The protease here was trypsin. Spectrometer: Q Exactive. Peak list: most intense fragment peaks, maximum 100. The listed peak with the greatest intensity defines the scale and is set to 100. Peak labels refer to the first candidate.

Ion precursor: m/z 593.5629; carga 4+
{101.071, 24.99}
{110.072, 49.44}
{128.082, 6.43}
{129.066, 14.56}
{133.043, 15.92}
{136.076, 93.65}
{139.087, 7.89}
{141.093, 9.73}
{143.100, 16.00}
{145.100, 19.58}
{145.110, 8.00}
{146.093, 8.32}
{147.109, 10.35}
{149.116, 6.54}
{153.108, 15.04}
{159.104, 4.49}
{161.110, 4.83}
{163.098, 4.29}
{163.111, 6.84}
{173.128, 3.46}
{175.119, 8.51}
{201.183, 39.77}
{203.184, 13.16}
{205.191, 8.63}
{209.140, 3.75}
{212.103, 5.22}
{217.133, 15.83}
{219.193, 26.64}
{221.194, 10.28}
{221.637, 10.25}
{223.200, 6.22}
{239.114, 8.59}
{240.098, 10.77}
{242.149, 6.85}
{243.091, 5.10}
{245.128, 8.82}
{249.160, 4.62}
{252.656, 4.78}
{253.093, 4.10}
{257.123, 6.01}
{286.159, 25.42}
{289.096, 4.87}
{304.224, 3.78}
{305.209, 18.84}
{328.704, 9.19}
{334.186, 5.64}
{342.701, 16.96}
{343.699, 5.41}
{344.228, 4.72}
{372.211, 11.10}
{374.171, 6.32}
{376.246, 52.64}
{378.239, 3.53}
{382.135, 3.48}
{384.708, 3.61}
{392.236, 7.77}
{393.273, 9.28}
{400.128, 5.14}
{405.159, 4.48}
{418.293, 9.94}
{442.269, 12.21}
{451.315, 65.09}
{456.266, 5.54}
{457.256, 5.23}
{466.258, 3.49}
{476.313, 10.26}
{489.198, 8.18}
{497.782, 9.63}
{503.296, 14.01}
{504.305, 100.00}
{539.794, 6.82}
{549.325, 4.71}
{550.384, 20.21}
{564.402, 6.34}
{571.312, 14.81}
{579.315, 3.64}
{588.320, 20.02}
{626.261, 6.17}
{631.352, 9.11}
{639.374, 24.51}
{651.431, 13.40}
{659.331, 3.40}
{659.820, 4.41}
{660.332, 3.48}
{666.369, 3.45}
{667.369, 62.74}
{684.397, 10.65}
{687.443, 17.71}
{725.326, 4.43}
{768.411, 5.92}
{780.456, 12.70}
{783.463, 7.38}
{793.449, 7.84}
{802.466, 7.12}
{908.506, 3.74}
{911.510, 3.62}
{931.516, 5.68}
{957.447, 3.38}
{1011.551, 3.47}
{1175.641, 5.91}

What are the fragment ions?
{"101.07": "immonium Q", "110.07": "immonium H", "133.04": "immonium C(cam)", "136.08": "immonium Y", "217.13": "internal-PF-CO", "242.15": "internal-LQ", "245.13": "internal-PF", "253.09": "internal-DH", "257.12": "internal-QQ", "289.10": "internal-QC[Carbamidomethyl]", "305.21": "cleaved tag", "344.23": "y3 2+", "374.17": "internal-PFE", "376.25": "b1", "382.14": "internal-EDH", "405.16": "internal-C[Carbamidomethyl]PF", "451.32": "y1", "457.26": "y5-H2O 2+", "466.26": "y5 2+", "476.31": "a2", "489.20": "internal-PFED", "504.31": "b2", "539.79": "y6 2+", "550.38": "y2", "579.32": "y7-H2O 2+", "588.32": "y7 2+", "639.37": "a3", "659.33": "y8-H2O 2+", "659.82": "y8-NH3 2+", "667.37": "b3", "687.44": "y3", "725.33": "internal-PFEDHV", "780.46": "b4", "802.47": "y4", "908.51": "b5", "931.52": "y5", "1175.64": "y7"}

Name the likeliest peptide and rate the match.
[iTRAQ8plex]-AQYLQQC[Carbamidomethyl]PFEDHVK[iTRAQ8plex]
Posterior probability: 99%

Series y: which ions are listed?
y1, y2, y3, y4, y5, y6 and y7.

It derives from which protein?
Albumin (ALB, P02768), residues 52 to 65.

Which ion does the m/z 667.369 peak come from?
Ion: b3. m/z: 667.369. Corresponds to the first 3 residues (AQY), charge 1+.

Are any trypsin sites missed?
No missed sites.